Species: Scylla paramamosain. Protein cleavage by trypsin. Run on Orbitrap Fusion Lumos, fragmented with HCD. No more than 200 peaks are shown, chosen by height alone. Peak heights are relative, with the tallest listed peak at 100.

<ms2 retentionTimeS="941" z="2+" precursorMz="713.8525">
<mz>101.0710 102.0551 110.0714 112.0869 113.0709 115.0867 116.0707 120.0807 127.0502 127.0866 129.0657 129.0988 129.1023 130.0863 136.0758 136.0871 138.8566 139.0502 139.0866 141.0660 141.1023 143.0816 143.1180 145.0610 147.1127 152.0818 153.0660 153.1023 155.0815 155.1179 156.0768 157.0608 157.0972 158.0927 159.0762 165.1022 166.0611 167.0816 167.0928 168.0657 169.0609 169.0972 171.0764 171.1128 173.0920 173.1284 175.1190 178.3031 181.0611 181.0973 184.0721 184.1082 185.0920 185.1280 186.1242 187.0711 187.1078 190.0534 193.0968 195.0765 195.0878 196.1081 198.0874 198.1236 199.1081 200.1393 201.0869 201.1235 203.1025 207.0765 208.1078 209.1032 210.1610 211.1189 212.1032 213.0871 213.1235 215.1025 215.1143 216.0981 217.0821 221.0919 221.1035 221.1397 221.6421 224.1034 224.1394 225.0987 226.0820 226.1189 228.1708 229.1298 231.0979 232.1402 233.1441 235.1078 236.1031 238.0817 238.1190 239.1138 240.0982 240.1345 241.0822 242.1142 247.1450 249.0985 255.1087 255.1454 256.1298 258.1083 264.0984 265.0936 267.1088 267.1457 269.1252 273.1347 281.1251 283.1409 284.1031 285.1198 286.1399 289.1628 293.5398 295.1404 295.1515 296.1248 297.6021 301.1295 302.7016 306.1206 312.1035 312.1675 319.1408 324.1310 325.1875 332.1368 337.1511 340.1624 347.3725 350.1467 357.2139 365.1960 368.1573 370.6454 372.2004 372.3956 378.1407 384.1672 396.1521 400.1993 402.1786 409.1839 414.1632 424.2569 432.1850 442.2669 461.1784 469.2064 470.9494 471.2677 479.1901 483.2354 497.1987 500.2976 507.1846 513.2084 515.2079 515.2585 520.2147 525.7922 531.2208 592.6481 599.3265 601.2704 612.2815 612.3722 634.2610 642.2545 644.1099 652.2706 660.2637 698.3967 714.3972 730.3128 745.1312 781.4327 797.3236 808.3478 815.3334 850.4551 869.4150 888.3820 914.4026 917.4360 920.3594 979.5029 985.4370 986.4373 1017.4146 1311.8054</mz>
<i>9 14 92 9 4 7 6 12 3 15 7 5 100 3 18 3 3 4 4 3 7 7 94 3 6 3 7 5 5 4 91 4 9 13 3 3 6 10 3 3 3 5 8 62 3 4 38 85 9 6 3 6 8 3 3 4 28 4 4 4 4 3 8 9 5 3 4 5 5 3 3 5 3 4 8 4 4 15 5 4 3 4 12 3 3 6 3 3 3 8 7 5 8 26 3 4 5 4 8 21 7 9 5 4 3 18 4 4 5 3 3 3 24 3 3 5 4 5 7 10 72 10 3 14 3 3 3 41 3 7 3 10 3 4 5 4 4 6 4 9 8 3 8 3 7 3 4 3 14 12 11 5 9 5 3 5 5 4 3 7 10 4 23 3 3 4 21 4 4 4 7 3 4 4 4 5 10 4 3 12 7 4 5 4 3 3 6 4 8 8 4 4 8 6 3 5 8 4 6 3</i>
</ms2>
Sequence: AVDVKVYHTEEH
Confidence: 0.99
Other contenders: none
Mods: none
Elemental formula: C63H95N17O21
Mass error: +1.1 ppm
Explained intensity: 35%
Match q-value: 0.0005
Organism: Scylla paramamosain
Residues the ladder does not order: A1-V2, V4-K5
Ions assigned: a2 = 143.12, imm H = 110.07, y1 = 156.08, b3 = 286.14, b2 = 171.11, y2-H2O = 267.11, y4-H2O = 497.20, y4 = 515.21, imm Y = 136.08, imm E = 102.06, y3-H2O = 396.15, VYH internal = 400.20, y5 = 652.27, YHT internal = 402.18, y2 = 285.12, y5-H2O = 634.26, HTE-H2O internal = 350.15, y3 = 414.16, HTE internal = 368.16, y6 = 815.33, y7 = 914.40, YHTE internal = 531.22, y6-H2O = 797.32, VDVK internal = 442.27, b6 = 612.37, b2-H2O = 153.10, YHT-H2O internal = 384.17